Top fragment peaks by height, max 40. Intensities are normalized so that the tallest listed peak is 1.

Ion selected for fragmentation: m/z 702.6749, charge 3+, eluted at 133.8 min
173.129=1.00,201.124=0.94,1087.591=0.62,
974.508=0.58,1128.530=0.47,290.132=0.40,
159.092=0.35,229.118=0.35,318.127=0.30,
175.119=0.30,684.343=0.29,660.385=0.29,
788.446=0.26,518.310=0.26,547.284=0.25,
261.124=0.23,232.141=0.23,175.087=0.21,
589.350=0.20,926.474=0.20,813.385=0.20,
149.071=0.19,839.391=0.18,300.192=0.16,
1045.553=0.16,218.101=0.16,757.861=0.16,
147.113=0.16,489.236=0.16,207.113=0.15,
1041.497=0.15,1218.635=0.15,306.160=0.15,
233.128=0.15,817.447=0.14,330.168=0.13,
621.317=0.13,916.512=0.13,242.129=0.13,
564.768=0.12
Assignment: SIVEYGTDISDLEHSVEGR
ID confidence: secure, 99%
Precursor mass error: +5.5 ppm | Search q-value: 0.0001 | Taxon: Caenorhabditis elegans | Precursor neutral mass: 2105.003 Da | Order not shown by the fragments: S1-I2, G6-D8, S15-E17
Ion assignments:
173.129,a2
175.119,y1
201.124,b2
229.118,int. VE
232.141,y2
300.192,b3
330.168,int. TDI
547.284,y5
564.768,y10++
621.317,y11++
684.343,y6
757.861,y14++
813.385,y7
839.391,y15++
926.474,y8
1041.497,y9
1128.530,y10
Probably mixed in: WMLGEQAAPVFR, 2+, precursor 702.86. Ions: b2 318.127, y4 518.310, y5 589.350, y6 660.385, y7 788.446, y9 974.508, y10 1087.591, y11 1218.635

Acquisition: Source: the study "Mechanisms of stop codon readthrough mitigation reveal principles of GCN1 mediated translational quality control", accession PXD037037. The study's record names Caenorhabditis elegans and Homo sapiens. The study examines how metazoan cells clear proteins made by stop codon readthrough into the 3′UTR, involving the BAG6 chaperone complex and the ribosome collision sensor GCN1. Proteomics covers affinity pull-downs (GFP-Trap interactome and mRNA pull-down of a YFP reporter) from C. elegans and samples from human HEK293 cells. Proteolysis was carried out with trypsin. Mass spectrometer: Q Exactive HF. Fragmentation method: HCD.